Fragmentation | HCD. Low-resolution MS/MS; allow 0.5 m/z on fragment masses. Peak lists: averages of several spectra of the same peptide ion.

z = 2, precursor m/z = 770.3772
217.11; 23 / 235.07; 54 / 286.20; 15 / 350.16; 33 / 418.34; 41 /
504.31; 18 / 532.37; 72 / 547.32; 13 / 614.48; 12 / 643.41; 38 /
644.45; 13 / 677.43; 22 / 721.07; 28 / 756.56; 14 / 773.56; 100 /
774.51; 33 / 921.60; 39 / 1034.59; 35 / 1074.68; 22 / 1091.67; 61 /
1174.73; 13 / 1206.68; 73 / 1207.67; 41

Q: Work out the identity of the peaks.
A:
773.56	y7
1206.68	y11
532.37	y5
1091.67	y10
1207.67	y11 M+1
418.34	y4
643.41	y6-NH3
1034.59	y9
774.51	y7 M+1
721.07	y13++
217.11	y2-NH3
1074.68	y10-NH3
677.43	y12++
756.56	y7-NH3
644.45	y6-NH3 M+1

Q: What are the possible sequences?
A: VSM(+15.99)DGNFLQNALSK (99%)

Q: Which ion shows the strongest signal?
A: Identity of m/z 773.56: y7 - the last 7 residues (LQNALSK), charge 1+.

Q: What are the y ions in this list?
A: y4, y5, y7, y9, y10, y11, y12 and y13.